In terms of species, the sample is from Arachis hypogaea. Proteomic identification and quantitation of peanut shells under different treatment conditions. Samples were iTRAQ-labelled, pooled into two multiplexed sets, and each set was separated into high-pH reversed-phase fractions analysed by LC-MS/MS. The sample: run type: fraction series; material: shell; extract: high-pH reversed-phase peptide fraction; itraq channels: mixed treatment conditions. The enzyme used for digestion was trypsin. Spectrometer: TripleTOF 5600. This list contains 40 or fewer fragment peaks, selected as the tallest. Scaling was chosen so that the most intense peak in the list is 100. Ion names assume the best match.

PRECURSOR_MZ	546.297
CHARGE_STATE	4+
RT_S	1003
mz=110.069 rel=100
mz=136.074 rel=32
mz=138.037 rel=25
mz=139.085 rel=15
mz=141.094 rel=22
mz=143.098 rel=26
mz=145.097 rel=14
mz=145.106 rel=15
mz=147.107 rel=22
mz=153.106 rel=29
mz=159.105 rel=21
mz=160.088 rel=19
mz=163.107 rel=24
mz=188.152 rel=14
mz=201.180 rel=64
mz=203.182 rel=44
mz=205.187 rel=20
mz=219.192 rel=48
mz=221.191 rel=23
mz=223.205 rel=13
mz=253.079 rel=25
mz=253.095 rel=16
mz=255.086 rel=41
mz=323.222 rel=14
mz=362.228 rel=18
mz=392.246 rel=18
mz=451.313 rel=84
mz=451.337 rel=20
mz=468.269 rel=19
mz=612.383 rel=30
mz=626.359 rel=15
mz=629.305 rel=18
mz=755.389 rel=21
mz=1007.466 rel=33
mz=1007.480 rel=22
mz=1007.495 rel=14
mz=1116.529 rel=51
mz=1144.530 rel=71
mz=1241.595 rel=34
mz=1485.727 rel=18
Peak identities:
110.069: imm H
451.313: y1
1144.530: b7
136.074: imm Y
1007.480: b6
755.389: b4
392.246: b1
629.305: b8^2
1485.727: b10
Peptide candidates:
  (+304.21)-SAYEHDHIVEFVK(+304.21) (prob. 99%)
Molecular formula: C86[13C]14H152N24[15N]2O28 | Theoretical neutral mass: 2181.1680 Da | Share of listed intensity explained: 33% | Cleavages seen: 7 of 12 | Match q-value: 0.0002 | Protein match: protein disulfide-isomerase (Ahy_B07g088217, A0A444YDZ8) | Location: 383-395 | Organism: Arachis hypogaea | Residues the ladder does not order: A2-E4, H5-D6, V9-E10, F11-V12